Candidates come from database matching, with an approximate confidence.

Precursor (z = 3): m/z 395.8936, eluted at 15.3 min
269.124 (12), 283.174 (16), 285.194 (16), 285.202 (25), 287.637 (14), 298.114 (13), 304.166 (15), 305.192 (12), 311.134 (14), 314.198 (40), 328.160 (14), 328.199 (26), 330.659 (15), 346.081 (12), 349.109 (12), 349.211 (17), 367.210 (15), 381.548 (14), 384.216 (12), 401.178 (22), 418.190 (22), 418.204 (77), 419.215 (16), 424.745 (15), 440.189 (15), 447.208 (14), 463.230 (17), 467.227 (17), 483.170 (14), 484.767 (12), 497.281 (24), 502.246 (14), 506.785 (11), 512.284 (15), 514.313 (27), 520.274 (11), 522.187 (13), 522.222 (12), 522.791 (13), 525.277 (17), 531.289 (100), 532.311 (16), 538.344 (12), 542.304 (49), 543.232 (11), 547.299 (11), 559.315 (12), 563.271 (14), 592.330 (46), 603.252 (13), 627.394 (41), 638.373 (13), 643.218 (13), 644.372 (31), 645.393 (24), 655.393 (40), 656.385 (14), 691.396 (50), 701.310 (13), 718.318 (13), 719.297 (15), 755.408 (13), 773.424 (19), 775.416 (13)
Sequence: RKQELINER [near certain]
PTMs: none | Formula: C49H88N18O16 | Explained intensity: 41% | Bond coverage: 6 of 8 | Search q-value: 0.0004 | Observed mass: 1184.659 Da | Order not fixed by the main ion series: R1-K2, E8-R9
What each peak is: 531.289 = y4; 418.204 = y3; 542.304 = b4; 627.394 = a5; 655.393 = b5; 644.372 = y5; 514.313 = a4; 328.199 = b5++; 285.202 = b2; 497.281 = b8-H2O++; 401.178 = y3-NH3; 773.424 = y6; 525.277 = b4-NH3; 304.166 = y2; 755.408 = y6-H2O; 638.373 = b5-NH3

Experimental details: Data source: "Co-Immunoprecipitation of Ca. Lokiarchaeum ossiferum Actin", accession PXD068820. Sample from Candidatus Lokiarchaeum ossiferum. For digestion, trypsin was used. The peptides were measured on timsTOF HT.